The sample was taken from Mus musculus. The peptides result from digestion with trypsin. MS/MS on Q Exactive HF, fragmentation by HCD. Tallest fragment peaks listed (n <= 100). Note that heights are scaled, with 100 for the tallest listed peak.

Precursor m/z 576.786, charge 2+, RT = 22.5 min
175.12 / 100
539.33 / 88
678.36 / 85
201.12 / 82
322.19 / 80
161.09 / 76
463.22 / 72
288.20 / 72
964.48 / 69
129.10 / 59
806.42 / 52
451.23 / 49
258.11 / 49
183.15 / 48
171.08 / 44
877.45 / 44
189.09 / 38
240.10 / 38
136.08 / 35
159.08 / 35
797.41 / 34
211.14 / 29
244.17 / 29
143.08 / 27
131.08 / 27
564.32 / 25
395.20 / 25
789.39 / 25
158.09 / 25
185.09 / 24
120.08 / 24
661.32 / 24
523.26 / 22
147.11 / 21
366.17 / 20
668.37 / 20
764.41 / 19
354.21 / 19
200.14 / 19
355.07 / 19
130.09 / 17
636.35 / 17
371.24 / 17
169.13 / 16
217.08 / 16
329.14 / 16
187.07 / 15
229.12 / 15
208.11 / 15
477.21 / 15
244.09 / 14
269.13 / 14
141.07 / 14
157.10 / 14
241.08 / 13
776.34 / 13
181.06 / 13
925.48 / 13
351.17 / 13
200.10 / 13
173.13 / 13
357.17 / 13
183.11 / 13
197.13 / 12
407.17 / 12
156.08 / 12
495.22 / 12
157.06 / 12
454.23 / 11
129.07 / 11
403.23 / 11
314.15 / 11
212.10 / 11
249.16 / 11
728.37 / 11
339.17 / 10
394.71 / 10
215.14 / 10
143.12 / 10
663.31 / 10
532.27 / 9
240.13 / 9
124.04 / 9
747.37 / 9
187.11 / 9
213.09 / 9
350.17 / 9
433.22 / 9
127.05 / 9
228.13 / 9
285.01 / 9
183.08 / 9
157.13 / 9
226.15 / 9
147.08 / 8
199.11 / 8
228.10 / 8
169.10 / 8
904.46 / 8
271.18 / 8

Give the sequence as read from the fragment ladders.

The precursor m/z of 576.786 at charge 2+ translates to a neutral mass of 1151.557 Da.

y ions: C-terminus first, starting mass water plus a proton (19.018):
y1 175.12: +156.10 = R
y2 322.19: +147.07 = F
y3 451.23: +129.04 = E
y4 564.32: +113.09 = L/I
y5 678.36: +114.04 = N
y6 806.42: +128.06 = Q
y7 877.45: +71.03 = A
y8 964.48: +87.03 = S
The whole peptide (MH+) lies 188.08 above the last y ion, matching a gap that could be S + T

The steps fix [gap 188.08]SAQNLEFR, where a mass stands for residues that they leave open. Mass does not tell L from I, so L stands for either.

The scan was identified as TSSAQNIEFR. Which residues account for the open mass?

TS weighs 188.080, for the gap of 188.08.
The peptide's calculated mass is 1151.557 Da.

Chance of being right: 99%
Assigned peaks:
y1	175.12
y2	322.19
y3	451.23
y4	564.32
y5	678.36
y6	806.42
y7	877.45
y8	964.48
b2	189.09
y1-NH3	158.09
y3-H2O	433.22
y6-NH3	789.39
y6-H2O++	394.71
b2-H2O	171.08
b3-H2O	258.11
b4-H2O	329.14
a2	161.09
int AQN	314.15
int NIE-H2O	339.17
int NIE	357.17
imm. F	120.08